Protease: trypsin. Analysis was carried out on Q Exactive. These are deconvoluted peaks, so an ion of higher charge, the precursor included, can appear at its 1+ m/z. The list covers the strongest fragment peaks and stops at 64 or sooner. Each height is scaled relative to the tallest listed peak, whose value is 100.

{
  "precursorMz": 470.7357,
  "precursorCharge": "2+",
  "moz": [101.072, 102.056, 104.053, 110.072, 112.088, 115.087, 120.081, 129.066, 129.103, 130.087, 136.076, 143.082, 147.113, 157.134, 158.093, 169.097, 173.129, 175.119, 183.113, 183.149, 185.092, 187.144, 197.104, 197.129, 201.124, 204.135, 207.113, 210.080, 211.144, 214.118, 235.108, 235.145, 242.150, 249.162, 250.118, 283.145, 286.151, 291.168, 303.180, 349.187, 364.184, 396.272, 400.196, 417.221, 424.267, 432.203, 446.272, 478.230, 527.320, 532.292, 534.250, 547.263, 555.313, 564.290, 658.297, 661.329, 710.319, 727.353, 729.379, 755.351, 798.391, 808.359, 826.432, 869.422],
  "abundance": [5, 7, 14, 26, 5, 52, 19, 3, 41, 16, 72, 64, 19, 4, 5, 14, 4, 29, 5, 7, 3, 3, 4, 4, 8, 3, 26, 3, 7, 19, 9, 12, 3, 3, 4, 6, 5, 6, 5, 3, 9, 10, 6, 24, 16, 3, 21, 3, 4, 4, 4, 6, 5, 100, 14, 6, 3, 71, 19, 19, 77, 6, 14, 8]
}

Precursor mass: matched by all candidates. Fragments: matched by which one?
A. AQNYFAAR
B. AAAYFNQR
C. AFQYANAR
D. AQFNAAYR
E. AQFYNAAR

The answer is B.

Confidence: very high, 99%
Marked peaks: 101.072 = Imm-Q, 112.088 = Imm-R-NH3, 115.087 = a2+, 120.081 = Imm-F, 136.076 = Imm-Y, 143.082 = b2+, 158.093 = y1-NH3+, 175.119 = y1+, 207.113 = int AY-CO, 214.118 = b3+, 235.108 = int AY, 286.151 = y2-NH3+, 303.180 = y2+, 364.184 = y5++, 400.196 = y3-NH3+, 417.221 = y3+, 547.263 = y4-NH3+, 564.290 = y4+, 727.353 = y5+, 798.391 = y6+, 869.422 = y7+